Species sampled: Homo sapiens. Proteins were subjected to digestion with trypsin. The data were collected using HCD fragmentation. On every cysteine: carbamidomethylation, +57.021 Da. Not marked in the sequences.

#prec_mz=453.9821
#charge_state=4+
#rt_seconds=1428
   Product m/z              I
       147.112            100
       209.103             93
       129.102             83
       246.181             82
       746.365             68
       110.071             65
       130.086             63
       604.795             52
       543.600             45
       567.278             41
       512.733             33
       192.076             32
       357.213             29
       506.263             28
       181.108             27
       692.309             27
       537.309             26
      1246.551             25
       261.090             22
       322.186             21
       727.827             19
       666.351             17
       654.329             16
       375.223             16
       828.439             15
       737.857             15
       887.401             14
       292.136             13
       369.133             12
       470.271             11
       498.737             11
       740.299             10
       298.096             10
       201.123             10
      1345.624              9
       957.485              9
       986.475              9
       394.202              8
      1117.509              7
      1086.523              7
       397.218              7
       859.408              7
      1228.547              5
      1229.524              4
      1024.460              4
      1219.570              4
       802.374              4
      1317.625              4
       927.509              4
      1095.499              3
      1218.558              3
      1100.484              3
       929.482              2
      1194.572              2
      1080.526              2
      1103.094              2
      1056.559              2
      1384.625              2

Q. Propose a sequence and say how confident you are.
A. LAHCEELRAQVMEVK, probability 99%

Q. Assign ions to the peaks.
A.
| m/z | ion |
|---|---|
| 147.112 | y1 |
| 246.181 | y2 |
| 375.223 | y3 |
| 506.263 | y4 |
| 537.309 | y9 2+ |
| 666.351 | y11 2+ |
| 746.365 | y12 2+ |
| 543.600 | y13 3+ |
| 567.278 | y14 3+ |
| 322.186 | b3 |
| 740.299 | b6 |
| 1080.526 | b9 |
| 604.795 | b10 2+ |
| 654.329 | b11 2+ |
| 129.102 | y1-H2O |
| 130.086 | y1-NH3 |
| 357.213 | y3-H2O |
| 394.202 | y7-NH3 2+ |
| 737.857 | y12-NH3 2+ |
| 181.108 | int(AH-CO) |
| 209.103 | int(AH) |
| 261.090 | int(ME) |
| 298.096 | int(HC) |
| 369.133 | int(AHC) |
| 470.271 | int(ELRA) |
| 110.071 | imm H |

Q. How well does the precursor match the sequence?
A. The error is -1.6 ppm relative to the theoretical m/z of 453.9828.